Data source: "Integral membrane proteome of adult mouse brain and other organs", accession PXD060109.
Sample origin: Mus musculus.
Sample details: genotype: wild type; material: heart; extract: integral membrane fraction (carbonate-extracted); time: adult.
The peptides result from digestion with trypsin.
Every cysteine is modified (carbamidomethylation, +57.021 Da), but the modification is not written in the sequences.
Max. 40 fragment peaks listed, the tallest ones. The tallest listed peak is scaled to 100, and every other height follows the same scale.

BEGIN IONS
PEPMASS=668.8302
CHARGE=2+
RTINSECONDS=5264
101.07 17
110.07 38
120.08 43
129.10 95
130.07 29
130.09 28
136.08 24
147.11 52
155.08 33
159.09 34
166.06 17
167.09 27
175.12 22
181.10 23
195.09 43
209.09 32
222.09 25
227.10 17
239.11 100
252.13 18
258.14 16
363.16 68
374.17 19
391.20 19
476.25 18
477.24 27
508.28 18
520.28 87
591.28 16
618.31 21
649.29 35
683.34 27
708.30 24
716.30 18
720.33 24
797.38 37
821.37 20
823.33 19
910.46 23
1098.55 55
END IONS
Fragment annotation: imm Q 101.07, imm H 110.07, imm F 120.08, y1-H2O 129.10, y1-NH3 130.09, y1 147.11, b2 239.11, y3-H2O 391.20, y4 508.28, y10++ 618.31, b6 716.30, y9 1098.55
Matches:
1. THSDQFLVS[Formyl]FK (85%)
2. something else (15%)
Formula: C61H89N15O19
Monoisotopic mass: 1335.6459 Da
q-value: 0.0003
Protein match: ATP synthase F(1) complex subunit gamma, mitochondrial (Atp5f1c, Q91VR2)
Protein's organism: Mus musculus
Measured neutral mass: 1335.646 Da
Order taken from the database: S3-F6, V8-F10